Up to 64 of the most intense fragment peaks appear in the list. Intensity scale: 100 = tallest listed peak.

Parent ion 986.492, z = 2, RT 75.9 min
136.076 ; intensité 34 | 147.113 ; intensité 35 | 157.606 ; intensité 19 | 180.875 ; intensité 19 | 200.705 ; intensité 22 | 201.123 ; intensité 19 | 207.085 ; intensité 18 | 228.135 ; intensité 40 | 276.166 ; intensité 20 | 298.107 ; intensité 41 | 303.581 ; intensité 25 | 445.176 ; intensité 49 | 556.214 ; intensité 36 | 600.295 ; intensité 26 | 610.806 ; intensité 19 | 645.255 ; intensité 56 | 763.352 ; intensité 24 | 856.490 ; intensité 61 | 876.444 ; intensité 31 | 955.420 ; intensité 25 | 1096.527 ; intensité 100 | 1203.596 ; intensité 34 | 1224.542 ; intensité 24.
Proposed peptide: NLDKEYLPIAGLAEFC[Trioxidation]K
Match probability: 85%
Mods: trioxidation on C16
Intensity explained: 61%
Order taken from the database: N1-L2, D3-E5, P8-L12, A13-E14
What each peak is:
1096.527	y10
645.255	y5
445.176	y3
298.107	y2
228.135	b2
556.214	y4-H2O
147.113	y1
136.076	imm Y
876.444	b7
600.295	b5
763.352	b6

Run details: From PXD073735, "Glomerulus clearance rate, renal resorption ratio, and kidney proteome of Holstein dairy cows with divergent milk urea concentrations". The sample comes from Bos taurus. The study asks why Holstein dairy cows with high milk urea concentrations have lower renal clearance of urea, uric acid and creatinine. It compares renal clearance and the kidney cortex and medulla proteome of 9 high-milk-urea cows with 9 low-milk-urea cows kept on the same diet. Recorded for this sample: strain: German Holstein; material: kidney cortex and medulla; medium: total mixed ration, 15% crude protein. The digesting enzyme was trypsin. Analysis was carried out on Q Exactive HF.